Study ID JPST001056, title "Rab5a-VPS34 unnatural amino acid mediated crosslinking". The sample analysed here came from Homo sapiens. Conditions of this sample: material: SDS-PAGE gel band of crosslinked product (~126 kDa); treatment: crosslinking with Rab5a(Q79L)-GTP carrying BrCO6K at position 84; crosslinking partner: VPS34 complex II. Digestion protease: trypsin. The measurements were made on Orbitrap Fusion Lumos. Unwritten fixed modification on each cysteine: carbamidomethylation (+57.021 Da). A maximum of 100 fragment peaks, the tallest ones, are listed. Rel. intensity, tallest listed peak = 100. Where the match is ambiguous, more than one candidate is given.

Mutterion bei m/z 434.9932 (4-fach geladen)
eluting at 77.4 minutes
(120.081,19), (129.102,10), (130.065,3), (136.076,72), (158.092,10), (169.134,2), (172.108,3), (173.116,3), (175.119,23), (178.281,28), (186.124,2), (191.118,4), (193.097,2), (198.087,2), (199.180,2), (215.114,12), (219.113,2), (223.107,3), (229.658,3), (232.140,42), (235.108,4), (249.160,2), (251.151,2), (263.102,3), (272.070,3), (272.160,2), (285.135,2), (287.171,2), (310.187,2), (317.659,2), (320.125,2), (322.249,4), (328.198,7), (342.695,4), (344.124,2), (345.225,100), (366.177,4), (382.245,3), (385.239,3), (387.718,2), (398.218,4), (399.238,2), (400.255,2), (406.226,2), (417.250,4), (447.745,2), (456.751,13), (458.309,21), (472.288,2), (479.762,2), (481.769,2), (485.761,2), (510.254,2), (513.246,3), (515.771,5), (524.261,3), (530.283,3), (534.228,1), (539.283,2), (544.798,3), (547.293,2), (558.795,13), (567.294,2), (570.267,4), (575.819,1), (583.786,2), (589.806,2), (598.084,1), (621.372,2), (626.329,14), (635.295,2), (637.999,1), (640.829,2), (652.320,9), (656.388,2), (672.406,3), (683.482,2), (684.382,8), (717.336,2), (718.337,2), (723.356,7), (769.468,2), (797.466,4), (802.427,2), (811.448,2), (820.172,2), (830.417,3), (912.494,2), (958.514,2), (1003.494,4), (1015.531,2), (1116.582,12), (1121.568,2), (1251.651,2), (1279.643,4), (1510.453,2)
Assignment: TGKLFHIDFGYILGR
Match probability: 0.99
PTMs: none
Cleavages seen: 11 of 14
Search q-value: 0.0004
Source protein: Phosphatidylinositol 3-kinase catalytic subunit type 3 (PIK3C3, Q8NEB9)
Position in protein: 754-768
Species: Homo sapiens
Peak labels: 175.119 = y1; 232.140 = y2; 345.225 = y3; 173.116 = y3^2; 458.309 = y4; 229.658 = y4^2; 621.372 = y5; 287.171 = b3; 400.255 = b4; 684.382 = b6; 342.695 = b6^2; 797.466 = b7; 399.238 = b7^2; 912.494 = b8; 456.751 = b8^2; 530.283 = b9^2; 1116.582 = b10; 558.795 = b10^2; 1279.643 = b11; 158.092 = y1-17; 215.114 = y2-17; 328.198 = y3-17; 382.245 = b4-18; 447.745 = b8-18^2; 656.388 = a6; 769.468 = a7; 1251.651 = a11; 186.124 = internal-GK; 235.108 = internal-DF-28; 251.151 = internal-HI; 263.102 = internal-DF; 285.135 = internal-FH; 320.125 = internal-DFG; 366.177 = internal-HID; 398.218 = internal-LFH; 513.246 = internal-FHID; 120.081 = immonium F; 136.076 = immonium Y